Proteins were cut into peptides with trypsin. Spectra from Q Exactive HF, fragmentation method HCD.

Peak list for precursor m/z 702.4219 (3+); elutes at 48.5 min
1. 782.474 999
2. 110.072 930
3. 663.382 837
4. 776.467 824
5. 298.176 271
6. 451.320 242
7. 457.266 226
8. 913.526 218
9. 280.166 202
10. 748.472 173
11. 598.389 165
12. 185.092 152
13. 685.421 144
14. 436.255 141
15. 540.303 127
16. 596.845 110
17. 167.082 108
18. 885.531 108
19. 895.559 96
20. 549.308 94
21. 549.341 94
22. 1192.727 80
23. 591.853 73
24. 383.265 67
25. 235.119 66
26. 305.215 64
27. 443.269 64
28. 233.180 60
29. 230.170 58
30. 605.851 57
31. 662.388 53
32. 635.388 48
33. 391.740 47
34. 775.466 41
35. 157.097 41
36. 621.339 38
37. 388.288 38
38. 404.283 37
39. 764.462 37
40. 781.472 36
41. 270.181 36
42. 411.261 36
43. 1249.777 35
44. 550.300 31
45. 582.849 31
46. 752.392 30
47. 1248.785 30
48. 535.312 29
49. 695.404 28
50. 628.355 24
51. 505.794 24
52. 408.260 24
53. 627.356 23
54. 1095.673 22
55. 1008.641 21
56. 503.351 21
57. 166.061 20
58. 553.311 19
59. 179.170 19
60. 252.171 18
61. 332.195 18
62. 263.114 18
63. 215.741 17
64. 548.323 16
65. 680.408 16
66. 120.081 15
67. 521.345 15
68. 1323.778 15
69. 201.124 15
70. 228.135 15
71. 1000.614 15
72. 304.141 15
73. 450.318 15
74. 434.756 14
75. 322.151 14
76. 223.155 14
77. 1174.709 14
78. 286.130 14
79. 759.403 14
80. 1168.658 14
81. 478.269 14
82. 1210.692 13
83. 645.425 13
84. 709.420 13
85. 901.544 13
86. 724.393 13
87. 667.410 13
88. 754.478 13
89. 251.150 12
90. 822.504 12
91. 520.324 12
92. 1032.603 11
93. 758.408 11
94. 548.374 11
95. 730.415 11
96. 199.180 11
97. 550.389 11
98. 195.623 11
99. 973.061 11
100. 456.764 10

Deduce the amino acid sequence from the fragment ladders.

The precursor has m/z 702.4219 and charge 3+, which gives a neutral mass of 2104.244 Da.

y ladder, starting at 19.018 for water plus a proton, read from the C-terminus:
y1 451.320: +432.302 = K(+304.21)
y2 598.389: +147.069 = F
y3 685.421: +87.032 = S
y4 782.474: +97.053 = P
y5 895.559: +113.085 = L/I
y6 1008.641: +113.082 = L/I
y7 1095.673: +87.032 = S
y8 1192.727: +97.054 = P
Spacing between the final y ion and MH+: 912.52 = a gap (residues unknown)

b ladder, read from the N-terminal end, beginning with a proton (1.007):
b1 436.255: +435.248 = M with the terminal +304.21
b2 549.341: +113.086 = L/I
b3 663.382: +114.041 = N
b4 776.467: +113.085 = L/I
b5 913.526: +137.059 = H
b 1210.692: +297.166 = a gap (residues unknown)
b 1323.778: +113.086 = L/I

The peptide in the match is [TMTpro]-MLNIHPSLLPSFK[TMTpro], at 2104.236 Da by calculation. These steps cannot tell L from I.

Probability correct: 99%
Matched peaks:
110.072 imm(H)
120.081 imm(F)
157.097 int(PS-28)
167.082 int(PS-18)
185.092 int(PS)
201.124 int(SL)
223.155 int(IH-28)
228.135 int(LN)
235.119 int(HP)
251.150 int(IH)
280.166 int(PSL-18)
298.176 int(PSL)
304.141 int(HPS-18)
305.215 tag ion
322.151 int(HPS)
391.740 y4^2
408.260 a1
411.261 int(PSLL)
436.255 b1
451.320 y1
457.266 b5^2
505.794 b6^2
521.345 a2
540.303 b7-18^2
549.308 b7^2
549.341 b2
596.845 b8-18^2
598.389 y2
605.851 b8^2
635.388 a3
662.388 b9^2
663.382 b3
667.410 y3-18
685.421 y3
748.472 a4
764.462 y4-18
776.467 b4
782.474 y4
885.531 a5
895.559 y5
913.526 b5
1008.641 y6
1095.673 y7
1174.709 y8-18
1192.727 y8
1210.692 b8
1323.778 b9